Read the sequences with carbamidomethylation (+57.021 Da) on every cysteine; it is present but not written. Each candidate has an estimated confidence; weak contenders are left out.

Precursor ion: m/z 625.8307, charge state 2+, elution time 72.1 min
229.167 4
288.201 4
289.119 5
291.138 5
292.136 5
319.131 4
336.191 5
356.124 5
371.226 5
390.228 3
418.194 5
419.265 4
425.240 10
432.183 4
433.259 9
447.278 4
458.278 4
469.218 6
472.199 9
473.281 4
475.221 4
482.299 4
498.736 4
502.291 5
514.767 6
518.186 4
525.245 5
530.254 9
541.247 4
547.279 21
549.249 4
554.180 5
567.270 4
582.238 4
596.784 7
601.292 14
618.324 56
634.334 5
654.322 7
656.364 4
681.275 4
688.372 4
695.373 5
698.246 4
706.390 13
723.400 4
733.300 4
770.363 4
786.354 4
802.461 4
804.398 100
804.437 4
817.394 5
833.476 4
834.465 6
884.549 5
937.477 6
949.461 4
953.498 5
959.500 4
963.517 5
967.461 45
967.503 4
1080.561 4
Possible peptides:
  GLLYWADSGLR | 0.99
Precursor neutral mass: 1249.647 Da
What each peak is:
ion	m/z
y7	804.398
y6	618.324
y8	967.461
y5	547.279
y6-NH3	601.292
y5-NH3	530.254
y8-H2O^2	475.221
y2	288.201
y9	1080.561
y8-H2O	949.461

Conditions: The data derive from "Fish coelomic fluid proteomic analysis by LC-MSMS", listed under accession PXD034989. Protease: trypsin. Tandem mass spectra were obtained on timsTOF Pro.